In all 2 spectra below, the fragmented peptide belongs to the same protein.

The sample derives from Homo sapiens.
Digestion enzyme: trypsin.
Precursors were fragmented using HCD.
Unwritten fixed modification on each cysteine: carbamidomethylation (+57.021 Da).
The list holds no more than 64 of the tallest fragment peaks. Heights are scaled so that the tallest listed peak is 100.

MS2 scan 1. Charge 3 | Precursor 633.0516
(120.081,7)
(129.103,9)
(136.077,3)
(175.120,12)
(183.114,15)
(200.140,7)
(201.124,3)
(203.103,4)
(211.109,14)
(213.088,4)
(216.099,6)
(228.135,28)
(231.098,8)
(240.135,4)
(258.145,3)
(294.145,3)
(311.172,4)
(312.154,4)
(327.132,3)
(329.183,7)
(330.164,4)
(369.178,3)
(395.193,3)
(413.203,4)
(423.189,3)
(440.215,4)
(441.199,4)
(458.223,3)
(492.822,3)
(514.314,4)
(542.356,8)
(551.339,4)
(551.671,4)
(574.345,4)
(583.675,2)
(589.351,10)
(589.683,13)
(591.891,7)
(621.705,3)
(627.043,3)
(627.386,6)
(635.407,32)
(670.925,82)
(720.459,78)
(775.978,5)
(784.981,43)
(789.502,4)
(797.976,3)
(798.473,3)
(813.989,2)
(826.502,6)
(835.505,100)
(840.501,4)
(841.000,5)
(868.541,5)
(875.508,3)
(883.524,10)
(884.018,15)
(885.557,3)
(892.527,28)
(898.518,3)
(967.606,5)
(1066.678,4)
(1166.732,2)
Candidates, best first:
#1 LNTEVASVVVQLLSIRR (prob. 99%)
Assigned peaks: 835.505 = y15 2+, 670.925 = y12 2+, 720.459 = y13 2+, 784.981 = y14 2+, 635.407 = y11 2+, 228.135 = b2, 892.527 = y16 2+, 183.114 = internal LS-H2O, 884.018 = y16-NH3 2+, 211.109 = b2-NH3, 175.120 = y1, 883.524 = y16-H2O 2+, 231.098 = internal TE, 542.356 = y9 2+, 591.891 = y10 2+, 329.183 = b3, 200.140 = a2, 826.502 = y15-H2O 2+, 216.099 = internal NT, 967.606 = y8-NH3, 775.978 = y14-H2O 2+, 868.541 = y7-NH3, 311.172 = b3-H2O, 203.103 = internal TE-CO, 240.135 = internal VAS-H2O, 312.154 = b3-NH3, 1066.678 = y9-NH3, 514.314 = y4-NH3, 441.199 = b4-NH3, 213.088 = internal TE-H2O, 440.215 = b4-H2O, 627.043 = prec-H2O 3+, 201.124 = internal LS, 492.822 = y8 2+, 458.223 = b4, 258.145 = internal VAS

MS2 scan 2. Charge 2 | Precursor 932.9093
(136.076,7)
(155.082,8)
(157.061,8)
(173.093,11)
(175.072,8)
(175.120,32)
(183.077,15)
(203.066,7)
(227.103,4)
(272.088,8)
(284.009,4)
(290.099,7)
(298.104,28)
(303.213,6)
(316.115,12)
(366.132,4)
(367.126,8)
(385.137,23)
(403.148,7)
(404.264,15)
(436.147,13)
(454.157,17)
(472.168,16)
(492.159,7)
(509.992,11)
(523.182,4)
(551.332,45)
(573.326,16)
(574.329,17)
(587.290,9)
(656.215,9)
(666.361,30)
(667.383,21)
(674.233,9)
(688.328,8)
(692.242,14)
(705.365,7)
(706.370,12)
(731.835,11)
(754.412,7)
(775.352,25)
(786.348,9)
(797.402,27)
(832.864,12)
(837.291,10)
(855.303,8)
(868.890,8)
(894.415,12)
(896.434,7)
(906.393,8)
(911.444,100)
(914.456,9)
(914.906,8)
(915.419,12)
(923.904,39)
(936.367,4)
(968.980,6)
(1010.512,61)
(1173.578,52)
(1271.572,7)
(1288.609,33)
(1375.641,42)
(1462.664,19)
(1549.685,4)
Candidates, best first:
#1 EADSSSDYVNMDFTKR (prob. 99%)
Assigned peaks: 911.444 = y7, 1010.512 = y8, 1173.578 = y9, 551.332 = y4, 1375.641 = y11, 923.904 = prec-H2O 2+, 1288.609 = y10, 175.120 = y1, 666.361 = y5, 298.104 = b3-H2O, 797.402 = y6, 775.352 = y13 2+, 385.137 = b4-H2O, 1462.664 = y12, 472.168 = b5-H2O, 183.077 = b2-H2O, 404.264 = y3, 692.242 = b7, 316.115 = b3, 894.415 = y7-NH3, 832.864 = y14 2+, 173.093 = a2, 731.835 = y12 2+, 837.291 = b8-H2O, 674.233 = b7-H2O, 587.290 = y9 2+, 272.088 = internal DSS-H2O, 855.303 = b8, 157.061 = internal SS-H2O, 175.072 = internal SS, 688.328 = y11 2+, 203.066 = internal DS, 403.148 = b4, 136.076 = immonium Y, 1271.572 = y10-NH3, 290.099 = internal DSS, 303.213 = y2, 1549.685 = y13, 366.132 = internal SDY, 936.367 = b9-H2O

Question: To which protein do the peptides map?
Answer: Insulin receptor substrate 4 (IRS4, O14654).

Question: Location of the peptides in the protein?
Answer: LNTEVASVVVQLLSIRR (268-284), EADSSSDYVNMDFTKR (914-929).

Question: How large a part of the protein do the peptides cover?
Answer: The sequence coverage is 33 of 1257 residues, equal to 3%.